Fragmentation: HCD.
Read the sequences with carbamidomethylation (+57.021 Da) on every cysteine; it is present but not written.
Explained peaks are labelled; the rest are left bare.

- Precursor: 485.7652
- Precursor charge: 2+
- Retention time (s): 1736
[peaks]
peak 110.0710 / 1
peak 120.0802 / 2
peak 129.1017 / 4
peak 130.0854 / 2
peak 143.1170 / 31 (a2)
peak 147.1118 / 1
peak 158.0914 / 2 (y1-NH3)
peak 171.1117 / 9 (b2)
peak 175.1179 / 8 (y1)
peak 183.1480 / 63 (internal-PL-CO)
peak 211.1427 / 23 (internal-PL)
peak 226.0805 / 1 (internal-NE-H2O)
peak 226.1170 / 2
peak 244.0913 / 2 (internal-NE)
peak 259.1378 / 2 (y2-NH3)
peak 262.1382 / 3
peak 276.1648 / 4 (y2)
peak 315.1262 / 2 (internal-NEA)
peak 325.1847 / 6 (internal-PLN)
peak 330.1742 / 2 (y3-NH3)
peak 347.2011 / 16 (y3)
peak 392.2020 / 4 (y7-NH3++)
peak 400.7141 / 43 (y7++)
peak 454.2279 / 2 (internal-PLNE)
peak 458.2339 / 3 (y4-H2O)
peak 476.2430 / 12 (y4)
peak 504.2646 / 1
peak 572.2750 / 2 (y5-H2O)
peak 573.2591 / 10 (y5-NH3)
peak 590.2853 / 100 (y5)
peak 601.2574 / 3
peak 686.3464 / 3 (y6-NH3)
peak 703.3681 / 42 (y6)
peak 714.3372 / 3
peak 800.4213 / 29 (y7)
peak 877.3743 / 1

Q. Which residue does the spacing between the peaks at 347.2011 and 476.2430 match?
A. The peaks are 129.0419 apart, matching glutamate (E) with residue mass 129.0426.

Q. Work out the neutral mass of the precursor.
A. 969.516 Da; that is (m/z − 1.00728) times 2.

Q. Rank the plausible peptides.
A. AVPLNEATR - confident, 99%

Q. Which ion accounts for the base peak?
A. m/z 590.2853 is due to y5, that is, the last 5 residues (NEATR), charge 1+.

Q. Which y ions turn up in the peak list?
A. y1, y2, y3, y4, y5, y6 and y7.

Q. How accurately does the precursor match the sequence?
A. The mass error is -8.7 ppm, as the calculated m/z is 485.7694.

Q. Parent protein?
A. UBX domain-containing protein 2B (UBXN2B, Q14CS0), residues 97 to 105.